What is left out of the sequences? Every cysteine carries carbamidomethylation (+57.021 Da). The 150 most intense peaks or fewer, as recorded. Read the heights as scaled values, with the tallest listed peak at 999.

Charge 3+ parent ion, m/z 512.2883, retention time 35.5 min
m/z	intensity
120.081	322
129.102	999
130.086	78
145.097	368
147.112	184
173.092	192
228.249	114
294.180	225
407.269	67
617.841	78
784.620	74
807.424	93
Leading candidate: TAKDALKDADVLFK 90%
Matched intensity: 93%
Cleavages seen: 6 of 13
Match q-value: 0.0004
Taxon: Caulobacter vibrioides
Fragment annotation:
147.112 → y1 +K
294.180 → y2 +F
407.269 → y3 +L
807.424 → y7
617.841 → y11²⁺
173.092 → b2 +TA
129.102 → y1-H2O
130.086 → y1-NH3
145.097 → a2
120.081 → F immonium

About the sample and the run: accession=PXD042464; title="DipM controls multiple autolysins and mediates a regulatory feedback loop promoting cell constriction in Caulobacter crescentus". The biological material was derived from Caulobacter vibrioides. Experimental condition: strain: NA1000 derivative; material: cells; extract: anti-FLAG co-immunoprecipitation after formaldehyde crosslinking. Digest: trypsin. Mass spectrometer: Q Exactive Plus. Fragmentation method: HCD.